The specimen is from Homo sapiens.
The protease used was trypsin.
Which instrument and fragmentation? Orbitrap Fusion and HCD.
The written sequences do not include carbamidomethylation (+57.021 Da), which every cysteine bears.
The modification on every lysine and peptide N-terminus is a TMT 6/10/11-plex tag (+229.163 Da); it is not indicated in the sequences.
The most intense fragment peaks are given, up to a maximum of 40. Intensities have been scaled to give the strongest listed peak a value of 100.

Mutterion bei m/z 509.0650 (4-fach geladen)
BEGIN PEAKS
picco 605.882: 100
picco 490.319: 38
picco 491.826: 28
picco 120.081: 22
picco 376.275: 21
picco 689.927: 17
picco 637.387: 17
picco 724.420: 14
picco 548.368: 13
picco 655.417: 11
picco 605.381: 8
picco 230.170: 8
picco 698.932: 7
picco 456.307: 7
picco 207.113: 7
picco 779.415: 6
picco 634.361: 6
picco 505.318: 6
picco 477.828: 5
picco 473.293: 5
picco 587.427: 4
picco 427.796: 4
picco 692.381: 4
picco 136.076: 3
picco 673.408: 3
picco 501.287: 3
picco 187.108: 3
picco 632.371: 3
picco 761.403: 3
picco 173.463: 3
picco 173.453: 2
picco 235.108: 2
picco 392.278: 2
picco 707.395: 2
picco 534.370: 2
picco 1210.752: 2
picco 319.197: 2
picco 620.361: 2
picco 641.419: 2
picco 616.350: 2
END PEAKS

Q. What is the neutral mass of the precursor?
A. The neutral mass is 2032.231 Da, from (m/z − 1.00728) × 4.

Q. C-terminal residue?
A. K, that is, lysine.

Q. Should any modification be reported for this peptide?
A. No modification to report.

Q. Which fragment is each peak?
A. 605.882 is b8++, 490.319 is y2, 491.826 is b6++, 120.081 is immonium F, 376.275 is y1, 689.927 is b10-H2O++, 637.387 is y3, 724.420 is y4, 548.368 is b7++, 655.417 is b9++, 230.170 is tag ion, 698.932 is b10++, 456.307 is b5++, 207.113 is int. SF-CO, 473.293 is y2-NH3, 587.427 is b1, 427.796 is b4++, 187.108 is int. VS, 235.108 is int. SF, 392.278 is b3++, 707.395 is y4-NH3, 1210.752 is b8, 319.197 is y3++, 620.361 is y3-NH3

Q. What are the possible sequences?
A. {"KPVAGALDVSFNK": "confident, 99%"}

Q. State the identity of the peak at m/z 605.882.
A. The ion b8++ accounts for m/z 605.882: the first 8 residues (KPVAGALD), charge 2+.

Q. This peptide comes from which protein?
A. COP9 signalosome complex subunit 8 (COPS8, Q99627), residues 166 to 178.